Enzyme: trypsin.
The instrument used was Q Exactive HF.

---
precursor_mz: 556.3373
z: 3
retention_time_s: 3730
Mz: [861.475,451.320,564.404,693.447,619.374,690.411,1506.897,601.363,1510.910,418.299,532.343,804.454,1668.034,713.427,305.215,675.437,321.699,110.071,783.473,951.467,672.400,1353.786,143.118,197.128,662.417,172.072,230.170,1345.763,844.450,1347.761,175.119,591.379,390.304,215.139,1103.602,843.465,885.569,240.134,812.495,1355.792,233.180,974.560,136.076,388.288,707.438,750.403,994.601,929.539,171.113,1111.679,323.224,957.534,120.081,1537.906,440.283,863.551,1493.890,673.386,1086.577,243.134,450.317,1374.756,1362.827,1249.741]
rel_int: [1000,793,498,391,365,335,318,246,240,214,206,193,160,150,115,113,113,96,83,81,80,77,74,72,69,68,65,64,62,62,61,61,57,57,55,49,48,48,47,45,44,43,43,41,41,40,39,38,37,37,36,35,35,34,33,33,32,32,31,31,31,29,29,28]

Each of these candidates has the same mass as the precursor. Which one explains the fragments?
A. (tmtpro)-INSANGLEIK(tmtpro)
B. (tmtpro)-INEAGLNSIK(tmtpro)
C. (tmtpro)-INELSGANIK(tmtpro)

The answer is A. For the b and y ions, the match counts are 12 for A, 5 for B and 5 for C.

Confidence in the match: 0.99
Explained peaks: 143.118: GL-CO internal; 171.113: GL internal; 172.072: NG internal; 215.139: LE-CO internal; 243.134: LE internal; 305.215: cleaved tag; 390.304: a1; 418.299: b1; 451.320: y1; 532.343: b2; 564.404: y2; 591.379: a3; 601.363: b3-H2O; 619.374: b3; 662.417: a4; 672.400: b4-H2O; 673.386: b4-NH3; 675.437: y3-H2O; 690.411: b4; 693.447: y3; 804.454: b5; 843.465: b6-H2O; 844.450: b6-NH3; 861.475: b6; 863.551: y5; 957.534: b7-NH3; 974.560: b7; 1086.577: b8-NH3; 1103.602: b8